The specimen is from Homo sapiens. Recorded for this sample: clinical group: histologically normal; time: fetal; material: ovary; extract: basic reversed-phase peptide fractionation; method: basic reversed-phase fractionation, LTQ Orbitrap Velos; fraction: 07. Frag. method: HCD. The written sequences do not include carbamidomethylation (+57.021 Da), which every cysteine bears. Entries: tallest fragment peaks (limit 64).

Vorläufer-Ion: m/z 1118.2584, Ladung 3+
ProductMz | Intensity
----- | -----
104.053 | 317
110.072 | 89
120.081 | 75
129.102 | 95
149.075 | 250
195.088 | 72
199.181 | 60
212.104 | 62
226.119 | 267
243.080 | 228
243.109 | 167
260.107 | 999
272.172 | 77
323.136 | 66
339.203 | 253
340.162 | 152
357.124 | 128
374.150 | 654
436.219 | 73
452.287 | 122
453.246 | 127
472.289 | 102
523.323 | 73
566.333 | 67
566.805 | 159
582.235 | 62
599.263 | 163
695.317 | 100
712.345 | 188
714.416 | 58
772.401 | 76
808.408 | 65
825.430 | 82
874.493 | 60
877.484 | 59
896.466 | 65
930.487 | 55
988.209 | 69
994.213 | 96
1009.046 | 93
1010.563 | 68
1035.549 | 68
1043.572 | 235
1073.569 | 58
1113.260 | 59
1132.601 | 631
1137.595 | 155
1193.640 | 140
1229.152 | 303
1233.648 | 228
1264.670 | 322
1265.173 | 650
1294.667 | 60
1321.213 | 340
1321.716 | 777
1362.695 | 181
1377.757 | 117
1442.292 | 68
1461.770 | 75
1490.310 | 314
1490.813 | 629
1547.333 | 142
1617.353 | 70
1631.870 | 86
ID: MQNPQILAALQERLDGLVETPTGYIESLPR [0.99]
Modifications: none
Chemical formula: C147H242N40O47S
Precursor error: +1.1 ppm
Matched intensity: 83%
From protein: Nucleosome assembly protein 1-like 1 (NAP1L1, P55209)
Protein's organism: Homo sapiens
Order not fixed by the main ion series: M1-Q2, P4-Q5, L10-R13, L14-D15, G16-L17, T22-G23, I25-E26, S27-L28, P29-R30
Annotated peaks:
- b2, 260.11
- y24++ iso1, 1321.72
- b3, 374.15
- y23++ iso1, 1265.17
- y10, 1132.60
- y27++ iso1, 1490.81
- y24++, 1321.21
- y23++, 1264.67
- imm. M, 104.05
- y27++, 1490.31
- y22++, 1229.15
- internal-PQ, 226.12
- internal-PQI, 339.20
- y11, 1233.65
- b2-NH3, 243.08
- b6, 712.35
- y12, 1362.70
- internal-QN, 243.11
- b5, 599.26
- y10++, 566.81
- internal-QNP, 340.16
- y28++, 1547.33
- y21++, 1193.64
- b3-NH3, 357.12
- internal-NPQI, 453.25
- internal-PQIL, 452.29
- y25++, 1377.76
- y4, 472.29
- b6-NH3, 695.32
- y15, 1631.87
- b7, 825.43
- y2, 272.17
- y13, 1461.77
- internal-PQILA, 523.32
- y9, 1035.55
- b7-NH3, 808.41
- b8, 896.47
- internal-NP, 212.10
- b5-NH3, 582.24
- y7, 877.48
- y6, 714.42
- y17++, 930.49